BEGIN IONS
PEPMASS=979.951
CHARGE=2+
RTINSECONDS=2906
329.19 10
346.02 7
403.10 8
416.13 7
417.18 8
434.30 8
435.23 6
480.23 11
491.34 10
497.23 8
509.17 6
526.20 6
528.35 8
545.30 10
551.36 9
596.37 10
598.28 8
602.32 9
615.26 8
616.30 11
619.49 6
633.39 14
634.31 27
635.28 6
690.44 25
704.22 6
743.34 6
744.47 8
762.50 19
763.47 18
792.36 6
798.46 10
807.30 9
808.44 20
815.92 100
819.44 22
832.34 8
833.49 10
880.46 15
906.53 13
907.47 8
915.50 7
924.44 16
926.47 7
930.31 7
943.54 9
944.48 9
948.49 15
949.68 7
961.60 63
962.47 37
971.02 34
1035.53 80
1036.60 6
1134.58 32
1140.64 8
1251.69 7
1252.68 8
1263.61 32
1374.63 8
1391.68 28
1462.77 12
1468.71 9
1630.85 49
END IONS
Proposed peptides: {"QAEPAAQEVSEEAQSE(cam)AK": "50%", "QAEPAAQEVSEEAQSEAK(cam)": "20%"}
Neutral mass: 1957.887 Da
Fragment annotation (first sequence): 491.34: y4, 619.49: y5, 690.44: y6, 819.44: y7, 948.49: y8, 1035.53: y9, 1134.58: y10, 1263.61: y11, 1391.68: y12, 1462.77: y13, 1630.85: y15, 815.92: y15^2+, 880.46: y16^2+, 329.19: b3, 497.23: b5, 924.44: b9, 1140.64: b11, 1468.71: b14, 602.32: y5-17, 1374.63: y12-17, 480.23: b5-17, 551.36: b6-17, 808.44: b8-17, 906.53: b9-18, 1251.69: b12-18, 1252.68: b12-17, 971.02: parent-18^2+, 949.68: y8 iso1, 1036.60: y9 iso1

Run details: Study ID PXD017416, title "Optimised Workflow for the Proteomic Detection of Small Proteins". The sample was sourced from Bacillus subtilis subsp. subtilis str. 168. Sample details: strain: 168 trp+; material: cells; extract: trypsin digest; method: LTQ Orbitrap Elite, CID. Enzymatic digestion was performed using trypsin. Fragmentation mode: CID. Low-resolution MS/MS; allow 0.5 m/z on fragment masses.